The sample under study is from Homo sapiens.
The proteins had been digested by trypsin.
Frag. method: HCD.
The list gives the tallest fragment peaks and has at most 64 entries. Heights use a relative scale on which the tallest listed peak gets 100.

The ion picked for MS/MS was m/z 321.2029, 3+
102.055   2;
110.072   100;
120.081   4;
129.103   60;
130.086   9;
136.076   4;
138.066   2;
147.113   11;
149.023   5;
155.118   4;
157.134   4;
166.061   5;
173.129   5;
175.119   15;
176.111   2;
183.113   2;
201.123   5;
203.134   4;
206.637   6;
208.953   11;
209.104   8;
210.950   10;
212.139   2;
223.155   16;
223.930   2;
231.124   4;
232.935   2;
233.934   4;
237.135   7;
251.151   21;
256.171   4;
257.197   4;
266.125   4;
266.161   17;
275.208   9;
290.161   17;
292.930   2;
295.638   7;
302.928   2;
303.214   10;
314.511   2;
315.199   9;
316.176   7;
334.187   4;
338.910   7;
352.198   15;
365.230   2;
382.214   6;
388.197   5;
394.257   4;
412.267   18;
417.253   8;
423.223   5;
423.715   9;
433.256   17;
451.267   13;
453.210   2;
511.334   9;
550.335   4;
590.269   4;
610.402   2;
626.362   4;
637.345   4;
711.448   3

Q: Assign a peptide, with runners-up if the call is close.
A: HITVVHKK [confident]

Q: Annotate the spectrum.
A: {"110.072": "Imm-H", "129.103": "y1-18", "130.086": "y1-17", "147.113": "y1", "173.129": "TV-28 internal", "183.113": "TV-18 internal", "201.123": "TV internal", "206.637": "y3^2", "223.155": "a2", "237.135": "VH internal", "251.151": "b2", "256.171": "y4^2", "257.197": "y2-18", "266.161": "HK internal", "275.208": "y2", "315.199": "parent-18^3", "334.187": "b3-18", "352.198": "b3", "365.230": "VHK internal", "394.257": "y3-18", "412.267": "y3", "433.256": "b4-18", "451.267": "b4", "511.334": "y4", "550.335": "b5", "610.402": "y5", "711.448": "y6"}

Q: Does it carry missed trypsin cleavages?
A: The missed-cleavage count is 1, with no cut after K7.

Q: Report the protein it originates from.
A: Zinc finger protein 800 (ZNF800, Q2TB10), residues 537 to 544.

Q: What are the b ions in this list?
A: b2, b3, b4 and b5.

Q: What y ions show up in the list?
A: y1, y2, y3, y4, y5 and y6.